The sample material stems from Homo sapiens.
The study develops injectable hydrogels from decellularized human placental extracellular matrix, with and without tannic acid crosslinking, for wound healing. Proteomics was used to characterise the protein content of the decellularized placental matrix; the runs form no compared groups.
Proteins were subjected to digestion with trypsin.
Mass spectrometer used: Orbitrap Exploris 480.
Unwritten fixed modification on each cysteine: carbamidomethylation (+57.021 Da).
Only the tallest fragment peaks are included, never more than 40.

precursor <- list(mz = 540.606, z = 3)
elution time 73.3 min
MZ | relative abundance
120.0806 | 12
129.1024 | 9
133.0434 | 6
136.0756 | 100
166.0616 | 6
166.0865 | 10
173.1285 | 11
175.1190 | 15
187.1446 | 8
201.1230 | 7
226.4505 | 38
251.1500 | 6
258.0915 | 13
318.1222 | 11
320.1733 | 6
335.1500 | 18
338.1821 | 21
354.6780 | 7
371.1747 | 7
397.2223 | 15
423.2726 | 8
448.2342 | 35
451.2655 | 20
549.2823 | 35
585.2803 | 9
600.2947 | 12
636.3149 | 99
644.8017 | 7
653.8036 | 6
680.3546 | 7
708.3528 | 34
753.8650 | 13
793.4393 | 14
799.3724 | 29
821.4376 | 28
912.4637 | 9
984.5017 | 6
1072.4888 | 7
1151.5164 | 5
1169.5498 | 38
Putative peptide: LSLHPCLYSTLCR (99%)
Modifications: only the fixed ones | Formula: C70H114N20O20S2 | Theoretical neutral mass: 1618.7960 Da | Explained intensity: 85% | Backbone bonds with an ion: 12 of 12 | Observed mass: 1618.796 Da
Labelled peaks: imm(C(cam)) = 133.0434; imm(Y) = 136.0756; a2 = 173.1285; y1 = 175.1190; b2 = 201.1230; internal-LH = 251.1500; internal-PC = 258.0915; y2-NH3 = 318.1222; internal-SLH-H2O = 320.1733; y2 = 335.1500; internal-SLH = 338.1821; b6++ = 354.6780; internal-PCL = 371.1747; a4 = 423.2726; y3 = 448.2342; b4 = 451.2655; y4 = 549.2823; y9++ = 585.2803; y5 = 636.3149; y10-H2O++ = 644.8017; y10++ = 653.8036; a6 = 680.3546; b6 = 708.3528; y12++ = 753.8650; a7 = 793.4393; y6 = 799.3724; b7 = 821.4376; y7 = 912.4637; b8 = 984.5017; y8 = 1072.4888; y9-H2O = 1151.5164; y9 = 1169.5498